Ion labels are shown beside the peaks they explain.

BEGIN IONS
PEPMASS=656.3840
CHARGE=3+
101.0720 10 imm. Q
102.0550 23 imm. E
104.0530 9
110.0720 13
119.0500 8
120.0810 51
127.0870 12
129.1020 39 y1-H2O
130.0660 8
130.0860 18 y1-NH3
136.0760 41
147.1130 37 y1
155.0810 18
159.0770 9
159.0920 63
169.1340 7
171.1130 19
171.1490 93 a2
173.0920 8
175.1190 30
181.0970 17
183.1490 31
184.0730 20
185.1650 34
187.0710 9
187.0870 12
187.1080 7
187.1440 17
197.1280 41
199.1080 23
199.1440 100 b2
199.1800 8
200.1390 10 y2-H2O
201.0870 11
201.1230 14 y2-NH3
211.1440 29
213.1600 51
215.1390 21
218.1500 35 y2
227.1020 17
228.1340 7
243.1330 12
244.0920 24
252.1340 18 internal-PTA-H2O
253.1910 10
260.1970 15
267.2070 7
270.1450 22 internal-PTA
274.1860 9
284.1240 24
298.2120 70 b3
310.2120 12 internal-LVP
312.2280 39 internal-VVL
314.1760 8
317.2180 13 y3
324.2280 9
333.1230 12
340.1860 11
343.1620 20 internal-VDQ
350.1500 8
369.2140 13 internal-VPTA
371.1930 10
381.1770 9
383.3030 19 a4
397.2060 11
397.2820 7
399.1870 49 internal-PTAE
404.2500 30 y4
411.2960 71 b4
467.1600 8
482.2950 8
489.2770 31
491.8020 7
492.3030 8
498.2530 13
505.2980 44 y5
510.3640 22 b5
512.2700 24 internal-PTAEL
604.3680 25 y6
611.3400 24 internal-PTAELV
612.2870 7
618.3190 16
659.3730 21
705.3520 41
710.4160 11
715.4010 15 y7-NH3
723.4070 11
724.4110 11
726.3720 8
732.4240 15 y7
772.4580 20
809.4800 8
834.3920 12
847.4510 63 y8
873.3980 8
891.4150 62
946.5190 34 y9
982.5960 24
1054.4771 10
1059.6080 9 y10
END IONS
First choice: VVVLVPTAELVDQVTSVAK
Match confidence: 0.99
Alternative assignments: n/a
Mods: none; Molecular formula: C89H155N21O28; Theoretical neutral mass: 1966.1350 Da; Intensity explained: 47%; Backbone bonds with an ion: 14 of 18; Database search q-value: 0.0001; Protein: ATP-dependent RNA helicase mrh4, mitochondrial (drh-15, Q7SBR1); Location: 273-291; Observed mass: 1966.130 Da

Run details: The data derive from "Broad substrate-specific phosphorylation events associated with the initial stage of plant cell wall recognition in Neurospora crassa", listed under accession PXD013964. Biological source: Neurospora crassa. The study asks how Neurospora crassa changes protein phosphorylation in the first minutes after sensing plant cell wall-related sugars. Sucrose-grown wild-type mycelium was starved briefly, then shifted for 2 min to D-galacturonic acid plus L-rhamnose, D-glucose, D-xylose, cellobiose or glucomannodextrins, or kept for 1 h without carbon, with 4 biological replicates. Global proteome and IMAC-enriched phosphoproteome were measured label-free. Mycelia lysed, reduced, alkylated, trypsin digested, C18 desalted; 200 µg peptides enriched for phosphopeptides by Fe3+-NTA IMAC; label-free LC-MS/MS on Q Exactive (HF) for global and phospho-proteome. The sample: strain: FGSC 2489; genotype: wild type; medium: Vogel's salts, pre-grown on 2% sucrose; treatment: glucomannodextrins; dose: 2 mM; time: 2 minute. Proteolytic enzyme: trypsin.